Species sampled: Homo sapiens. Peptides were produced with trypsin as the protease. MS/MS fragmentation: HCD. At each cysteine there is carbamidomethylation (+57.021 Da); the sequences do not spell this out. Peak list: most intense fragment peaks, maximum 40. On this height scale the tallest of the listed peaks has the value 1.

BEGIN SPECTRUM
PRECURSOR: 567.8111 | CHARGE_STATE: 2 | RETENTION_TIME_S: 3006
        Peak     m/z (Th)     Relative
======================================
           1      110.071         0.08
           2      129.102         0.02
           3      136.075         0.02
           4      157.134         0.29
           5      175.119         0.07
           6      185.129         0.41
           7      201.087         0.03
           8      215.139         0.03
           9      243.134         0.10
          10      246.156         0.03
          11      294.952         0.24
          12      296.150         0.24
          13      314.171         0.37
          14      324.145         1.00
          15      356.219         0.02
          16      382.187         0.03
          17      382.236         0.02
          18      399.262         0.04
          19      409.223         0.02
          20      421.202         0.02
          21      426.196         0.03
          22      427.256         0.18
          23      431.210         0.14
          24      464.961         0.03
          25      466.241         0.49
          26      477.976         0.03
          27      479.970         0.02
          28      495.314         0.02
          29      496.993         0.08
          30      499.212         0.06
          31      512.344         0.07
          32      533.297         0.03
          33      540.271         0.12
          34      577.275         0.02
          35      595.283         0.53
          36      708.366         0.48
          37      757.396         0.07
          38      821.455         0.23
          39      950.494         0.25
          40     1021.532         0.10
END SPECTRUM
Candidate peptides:
1. LAQ[+0.9840]LLEGYAR: 0.99
PTMs: deamidation on Q3
Calculated monoisotopic mass: 1133.6081 Da
Precursor mass error: -0.4 ppm
Explained intensity: 61%
Bond coverage: 9 of 9
Measured neutral mass: 1133.608 Da
Annotated peaks:
595.283 y5
466.241 y4
708.366 y6
185.129 b2
314.171 b3
157.134 a2
950.494 y8
821.455 y7
427.256 b4
243.134 int Q[+0.9840]L
1021.532 y9
175.119 y1
399.262 a4
246.156 y2
201.087 int AQ[+0.9840]
215.139 int Q[+0.9840]L-CO
136.075 Y immonium
356.219 int Q[+0.9840]LL
577.275 y5-H2O
409.223 y3